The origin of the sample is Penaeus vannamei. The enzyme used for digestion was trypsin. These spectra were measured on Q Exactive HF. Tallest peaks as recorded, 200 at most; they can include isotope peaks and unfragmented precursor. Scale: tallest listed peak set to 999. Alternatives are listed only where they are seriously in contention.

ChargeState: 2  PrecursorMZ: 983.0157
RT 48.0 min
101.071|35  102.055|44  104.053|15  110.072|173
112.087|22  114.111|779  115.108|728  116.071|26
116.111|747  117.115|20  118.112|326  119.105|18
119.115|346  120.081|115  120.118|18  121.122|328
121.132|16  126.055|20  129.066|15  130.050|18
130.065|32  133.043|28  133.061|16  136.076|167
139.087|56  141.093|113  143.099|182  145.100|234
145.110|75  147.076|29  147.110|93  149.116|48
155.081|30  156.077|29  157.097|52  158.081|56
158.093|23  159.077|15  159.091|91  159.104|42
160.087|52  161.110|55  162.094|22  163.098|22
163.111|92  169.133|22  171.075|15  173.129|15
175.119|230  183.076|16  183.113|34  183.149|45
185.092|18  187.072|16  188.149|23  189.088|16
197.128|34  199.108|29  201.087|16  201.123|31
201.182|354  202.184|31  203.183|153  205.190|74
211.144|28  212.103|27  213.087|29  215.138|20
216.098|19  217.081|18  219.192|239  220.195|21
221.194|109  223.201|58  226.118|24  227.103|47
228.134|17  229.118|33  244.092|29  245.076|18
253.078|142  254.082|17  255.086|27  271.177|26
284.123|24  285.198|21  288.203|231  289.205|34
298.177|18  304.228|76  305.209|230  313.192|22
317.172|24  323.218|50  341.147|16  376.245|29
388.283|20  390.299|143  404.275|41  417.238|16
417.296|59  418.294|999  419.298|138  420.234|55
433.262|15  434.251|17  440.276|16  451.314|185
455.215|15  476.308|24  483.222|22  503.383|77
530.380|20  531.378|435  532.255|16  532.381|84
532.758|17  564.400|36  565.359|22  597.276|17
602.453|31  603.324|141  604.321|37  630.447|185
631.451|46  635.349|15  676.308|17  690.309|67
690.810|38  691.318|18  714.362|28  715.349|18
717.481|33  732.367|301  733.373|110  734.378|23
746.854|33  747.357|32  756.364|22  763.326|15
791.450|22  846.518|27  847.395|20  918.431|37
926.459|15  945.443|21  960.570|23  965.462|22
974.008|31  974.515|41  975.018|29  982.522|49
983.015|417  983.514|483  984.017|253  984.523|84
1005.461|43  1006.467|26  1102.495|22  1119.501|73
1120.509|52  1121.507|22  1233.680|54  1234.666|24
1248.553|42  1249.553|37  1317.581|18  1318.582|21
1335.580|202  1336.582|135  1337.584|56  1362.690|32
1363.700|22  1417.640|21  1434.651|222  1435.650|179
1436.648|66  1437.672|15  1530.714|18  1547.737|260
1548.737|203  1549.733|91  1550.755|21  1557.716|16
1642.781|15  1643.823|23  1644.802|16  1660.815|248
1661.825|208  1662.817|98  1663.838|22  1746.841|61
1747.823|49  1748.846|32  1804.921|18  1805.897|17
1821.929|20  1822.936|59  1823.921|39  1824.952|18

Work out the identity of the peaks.
y1 at 175.119, y2 at 288.203, y3 at 417.238, y4 at 603.324, y5 at 732.367, y6 at 847.395, y7 at 918.431, y8 at 1005.461, y9 at 1119.501, y10 at 1248.553, y11 at 1335.580, y12 at 1434.651, y13 at 1547.737, b1 at 418.294, b2 at 531.378, b3 at 630.447, b4 at 717.481, b5 at 846.518, b6 at 960.570, b10 at 1362.690, y1-NH3 at 158.093, y2-NH3 at 271.177, y5-H2O at 714.362, y5-NH3 at 715.349, y11-H2O at 1317.581, y12-NH3 at 1417.640, y13-NH3 at 1530.714, b12-NH3 at 1660.815, a1 at 390.299, a2 at 503.383, a3 at 602.453, precursor-H2O++ at 974.008, precursor-NH3++ at 974.515, precursor++ at 983.015, int. SA at 159.077, int. AD at 187.072, int. SE-CO at 189.088, int. EN-CO at 216.098, int. SE at 217.081, int. EN at 244.092, int. DE at 245.076, imm. E at 102.055, imm. R-NH3 at 112.087, imm. W at 159.091, reporter ion at 114.111, reporter ion at 115.108, reporter ion at 116.111, reporter ion at 117.115, reporter ion at 118.112, reporter ion at 119.105, reporter ion at 119.115, reporter ion at 120.118, reporter ion at 121.122, y2 isotope at 289.205, b1 isotope at 419.298, b2 isotope at 532.381, b3 isotope at 631.451, y5 isotope at 733.373, y5 2nd isotope at 734.378, precursor-NH3++ isotope at 975.018, precursor++ isotope at 983.514, precursor++ 2nd isotope at 984.017, precursor++ 3rd isotope at 984.523, y8 isotope at 1006.467, y9 isotope at 1120.509, y9 2nd isotope at 1121.507, y10 isotope at 1249.553, y11-H2O isotope at 1318.582, y11 isotope at 1336.582, y11 2nd isotope at 1337.584, b10 isotope at 1363.700, y12 isotope at 1435.650, y12 2nd isotope at 1436.648, y13 isotope at 1548.737, y13 2nd isotope at 1549.733, b12-NH3 isotope at 1661.825, b12-NH3 2nd isotope at 1662.817

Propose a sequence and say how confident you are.
(itraq8)-LIVSENSADEWELR (secure, 99%)